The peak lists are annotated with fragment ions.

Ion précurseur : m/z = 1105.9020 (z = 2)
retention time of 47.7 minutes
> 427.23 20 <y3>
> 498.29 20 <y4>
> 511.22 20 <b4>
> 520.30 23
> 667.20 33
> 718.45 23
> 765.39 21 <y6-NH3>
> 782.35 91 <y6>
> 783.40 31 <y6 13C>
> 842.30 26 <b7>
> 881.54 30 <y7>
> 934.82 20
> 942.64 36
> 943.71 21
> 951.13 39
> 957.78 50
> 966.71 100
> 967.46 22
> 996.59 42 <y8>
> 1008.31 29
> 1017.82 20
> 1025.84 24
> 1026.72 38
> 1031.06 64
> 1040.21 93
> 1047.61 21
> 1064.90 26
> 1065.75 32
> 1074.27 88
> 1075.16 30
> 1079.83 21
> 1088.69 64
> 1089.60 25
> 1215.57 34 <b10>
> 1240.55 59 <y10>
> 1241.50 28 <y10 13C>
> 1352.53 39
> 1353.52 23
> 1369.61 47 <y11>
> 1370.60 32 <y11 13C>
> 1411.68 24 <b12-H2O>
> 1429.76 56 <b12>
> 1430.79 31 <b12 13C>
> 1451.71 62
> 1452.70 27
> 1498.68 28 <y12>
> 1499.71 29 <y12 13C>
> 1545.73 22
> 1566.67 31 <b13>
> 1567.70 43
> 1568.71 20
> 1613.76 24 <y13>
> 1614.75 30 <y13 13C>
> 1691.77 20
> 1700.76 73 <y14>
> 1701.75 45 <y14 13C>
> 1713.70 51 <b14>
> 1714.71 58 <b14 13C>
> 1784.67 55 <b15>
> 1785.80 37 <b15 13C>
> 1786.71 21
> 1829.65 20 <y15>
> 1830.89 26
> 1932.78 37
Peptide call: YFAESDEEEDDVDFAM[Oxidation]FN with a sodium ion in place of a proton (+21.982 Da) (unlocalised) (fairly confident)
From protein: DNA topoisomerase 2-beta (TOP2B, Q02880)
Protein positions: 1609-1626
Observed mass: 2209.789 Da

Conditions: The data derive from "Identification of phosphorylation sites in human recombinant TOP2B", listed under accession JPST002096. Origin (species): Homo sapiens. Enzyme: trypsin. Fragmentation method: CID. MS2 resolution: low (0.5 m/z tolerance).